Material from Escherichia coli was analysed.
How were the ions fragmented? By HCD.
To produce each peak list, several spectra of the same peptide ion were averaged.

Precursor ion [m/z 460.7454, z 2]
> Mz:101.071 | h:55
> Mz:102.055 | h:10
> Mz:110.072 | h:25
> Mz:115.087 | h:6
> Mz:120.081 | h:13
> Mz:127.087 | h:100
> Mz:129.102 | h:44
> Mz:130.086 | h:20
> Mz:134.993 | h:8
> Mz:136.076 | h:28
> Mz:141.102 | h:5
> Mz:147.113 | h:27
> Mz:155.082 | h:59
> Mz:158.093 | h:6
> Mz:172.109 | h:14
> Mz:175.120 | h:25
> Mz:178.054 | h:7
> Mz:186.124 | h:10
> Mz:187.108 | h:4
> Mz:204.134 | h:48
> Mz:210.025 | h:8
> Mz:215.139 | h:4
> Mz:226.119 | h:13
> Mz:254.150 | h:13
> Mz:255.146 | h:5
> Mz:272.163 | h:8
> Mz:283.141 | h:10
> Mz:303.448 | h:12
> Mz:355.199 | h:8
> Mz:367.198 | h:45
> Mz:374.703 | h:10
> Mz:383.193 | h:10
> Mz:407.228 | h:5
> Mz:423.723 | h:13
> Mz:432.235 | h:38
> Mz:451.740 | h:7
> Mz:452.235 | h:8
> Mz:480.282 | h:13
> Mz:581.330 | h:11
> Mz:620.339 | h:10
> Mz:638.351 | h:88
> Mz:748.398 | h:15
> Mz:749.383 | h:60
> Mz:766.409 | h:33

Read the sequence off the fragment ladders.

The precursor m/z of 460.7454 at charge 2+ translates to a neutral mass of 919.476 Da.

y ions in order from the C-terminus, measured from water plus a proton (19.018):
y1 147.113: +128.095 = K
y2 204.134: +57.021 = G
y3 367.198: +163.064 = Y
y4 480.282: +113.084 = L/I
y5 581.330: +101.048 = T
y6 638.351: +57.021 = G
y7 766.409: +128.058 = Q
Remaining mass between the last y ion and MH+: 154.07 = perhaps G + P (order unknown)

The b ions, taken from the N-terminus, build up from a proton (1.007):
b2 155.082: +154.075 = perhaps G + P (order unknown)
b3 283.141: +128.059 = Q

That gives [154.075 Da]QGTLYGK; these steps do not settle the rest. Each L may be isoleucine.

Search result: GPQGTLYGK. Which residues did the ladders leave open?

- GP: calculated 154.074, observed 154.075
The whole peptide comes to 919.476 Da, against 919.476 measured.

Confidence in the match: very high, 99%
Peak labels:
immonium Q	101.07
a2+	127.09
y1-H2O+	129.10
y1-NH3+	130.09
immonium Y	136.08
y1+	147.11
b2+	155.08
y2-H2O+	186.12
y2-NH3+	187.11
y2+	204.13
internal-TL	215.14
internal-PQ	226.12
internal-GTL-H2O	254.15
a3+	255.15
internal-GTL	272.16
b3+	283.14
y3+	367.20
y7-H2O++	374.70
y8-NH3++	423.72
y8++	432.24
parent-H2O++	451.74
parent-NH3++	452.24
y4+	480.28
y5+	581.33
y6-H2O+	620.34
y6+	638.35
y7-H2O+	748.40
y7-NH3+	749.38
y7+	766.41